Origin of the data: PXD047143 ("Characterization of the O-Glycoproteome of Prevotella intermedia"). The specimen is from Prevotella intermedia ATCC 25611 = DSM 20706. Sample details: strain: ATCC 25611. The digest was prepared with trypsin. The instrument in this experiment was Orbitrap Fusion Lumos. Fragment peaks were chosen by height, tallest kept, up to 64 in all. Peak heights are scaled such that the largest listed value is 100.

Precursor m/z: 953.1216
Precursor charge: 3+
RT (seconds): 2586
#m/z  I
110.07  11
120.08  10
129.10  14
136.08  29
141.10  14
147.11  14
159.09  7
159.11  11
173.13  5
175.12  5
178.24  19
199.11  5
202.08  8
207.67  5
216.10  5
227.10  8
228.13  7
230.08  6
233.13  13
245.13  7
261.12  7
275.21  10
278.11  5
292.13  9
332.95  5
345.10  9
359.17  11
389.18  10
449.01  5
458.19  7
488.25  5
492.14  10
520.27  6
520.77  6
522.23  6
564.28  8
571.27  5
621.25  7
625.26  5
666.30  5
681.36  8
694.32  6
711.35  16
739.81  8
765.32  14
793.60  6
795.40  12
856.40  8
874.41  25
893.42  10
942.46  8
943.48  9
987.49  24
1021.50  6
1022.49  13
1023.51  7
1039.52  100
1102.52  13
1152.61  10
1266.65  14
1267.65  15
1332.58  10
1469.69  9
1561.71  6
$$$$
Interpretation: K[Carbamidomethyl]SQYFYIDNDM[Oxidation]INIPFNYQDKK
How sure: weak, 40%
Close rivals: [Carbamidomethyl]-KSQYFYIDNDM[Oxidation]INIPFNYQDKK (very weak, 15%)
Assigned peaks under the best match:
120.08  Imm-F
129.10  y1-H2O
136.08  Imm-Y
147.11  y1
202.08  internal DN-CO
216.10  internal SQ
228.13  internal IN
230.08  internal DN
245.13  internal PF
275.21  y2
278.11  internal NY
292.13  internal QY
345.10  internal DND
359.17  internal PFN
458.19  internal IDND
488.25  internal M[Oxidation]INI
492.14  internal DNDM[Oxidation]
520.27  y8^2
520.77  y8^2 isotope
522.23  internal PFNY
564.28  b4
666.30  b10^2
681.36  y5
694.32  b5-NH3
711.35  b5
739.81  b11^2
765.32  internal PFNYQD
795.40  y6
856.40  b6-H2O
874.41  b6
942.46  y7
987.49  b7
1021.50  y8-H2O
1022.49  y8-NH3
1039.52  y8
1102.52  b8
1152.61  y9
1266.65  y10
1267.65  y10 isotope